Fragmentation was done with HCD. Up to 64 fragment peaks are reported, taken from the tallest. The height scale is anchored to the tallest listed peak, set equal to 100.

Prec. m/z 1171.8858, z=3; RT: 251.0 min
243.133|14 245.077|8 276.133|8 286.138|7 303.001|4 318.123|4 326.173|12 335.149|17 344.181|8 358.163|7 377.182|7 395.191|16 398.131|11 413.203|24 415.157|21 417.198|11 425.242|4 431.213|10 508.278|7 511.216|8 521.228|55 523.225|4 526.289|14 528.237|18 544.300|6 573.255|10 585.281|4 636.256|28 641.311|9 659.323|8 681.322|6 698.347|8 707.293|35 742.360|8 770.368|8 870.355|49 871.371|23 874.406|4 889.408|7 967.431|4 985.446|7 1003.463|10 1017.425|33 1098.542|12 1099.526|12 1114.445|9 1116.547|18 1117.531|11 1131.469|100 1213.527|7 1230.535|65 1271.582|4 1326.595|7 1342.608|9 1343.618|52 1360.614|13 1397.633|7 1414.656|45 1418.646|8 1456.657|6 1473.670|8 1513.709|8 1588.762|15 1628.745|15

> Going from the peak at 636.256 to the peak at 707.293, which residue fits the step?
A difference of 71.037 is observed; it matches alanine (A), residue mass 71.037.

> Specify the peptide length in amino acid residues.
Length: 30 residues.

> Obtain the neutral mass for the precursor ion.
3512.636 Da, found by subtracting 1.00728 from the m/z and multiplying the difference by 3.

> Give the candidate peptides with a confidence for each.
EITSLDTENIDEILNNADVALVNFYADWC[Carbamidomethyl]R [99%]

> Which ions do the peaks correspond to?
243.133 (b(2)); 245.077 (internal-DE); 286.138 (internal-ADV); 318.123 (y(2)-NH3); 326.173 (b(3)-H2O); 335.149 (y(2)); 344.181 (b(3)); 358.163 (internal-IDE); 413.203 (b(4)-H2O); 415.157 (internal-NNAD); 417.198 (internal-TSLD); 431.213 (b(4)); 521.228 (y(3)); 526.289 (b(5)-H2O); 544.300 (b(5)); 636.256 (y(4)); 641.311 (b(6)-H2O); 659.323 (b(6)); 707.293 (y(5)); 742.360 (b(7)-H2O); 870.355 (y(6)); 889.408 (b(8)); 985.446 (b(9)-H2O); 1003.463 (b(9)); 1017.425 (y(7)); 1098.542 (b(10)-H2O); 1099.526 (b(10)-NH3); 1114.445 (y(8)-NH3); 1116.547 (b(10)); 1131.469 (y(8)); 1230.535 (y(9)); 1326.595 (y(10)-NH3); 1342.608 (b(12)-H2O); 1343.618 (y(10)); 1360.614 (b(12)); 1397.633 (y(11)-NH3); 1414.656 (y(11)); 1456.657 (b(13)-NH3); 1513.709 (y(12)); 1628.745 (y(13))

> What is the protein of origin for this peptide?
Endoplasmic reticulum resident protein 44 (ERP44, Q9BS26), residues 30 to 59.

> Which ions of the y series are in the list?
y2, y3, y4, y5, y6, y7, y8, y9, y10, y11, y12 and y13.

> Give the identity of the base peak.
The peak at m/z 1131.469 is the ion y(8), which here means the last 8 residues (NFYADWCR), charge 1+.